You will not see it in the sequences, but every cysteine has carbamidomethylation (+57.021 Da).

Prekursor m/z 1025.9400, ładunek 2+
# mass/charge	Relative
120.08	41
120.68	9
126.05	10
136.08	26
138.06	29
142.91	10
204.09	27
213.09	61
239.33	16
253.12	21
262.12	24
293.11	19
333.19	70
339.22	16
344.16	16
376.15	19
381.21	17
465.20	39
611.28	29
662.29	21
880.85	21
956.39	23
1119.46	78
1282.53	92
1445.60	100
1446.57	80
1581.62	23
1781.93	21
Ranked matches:
- ETFNLYYYETDYDTGR isolated at M+1 (90%)
Chemical formula: C93H124N20O33
Monoisotopic mass: 2048.8640 Da
From protein: Ephrin type-A receptor 7 (EPHA7, Q15375)
Residues: 121-136
Taxon: Homo sapiens
Neutral mass: 2049.865 Da (M+1 peak)
Order taken from the database: E1-L5, E9-D11, Y12-D13, T14-R16
Identified fragments: 1445.60 [y11+] | 1282.53 [y10+] | 1119.46 [y9+] | 333.19 [y3+] | 213.09 [b2-H2O+] | 120.08 [immonium F] | 611.28 [y5+] | 136.08 [immonium Y] | 262.12 [internal-FN] | 956.39 [y8+] | 293.11 [internal-YE]

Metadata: Organism(s): Homo sapiens. Protein digestion was performed with trypsin. The method of fragmentation was HCD.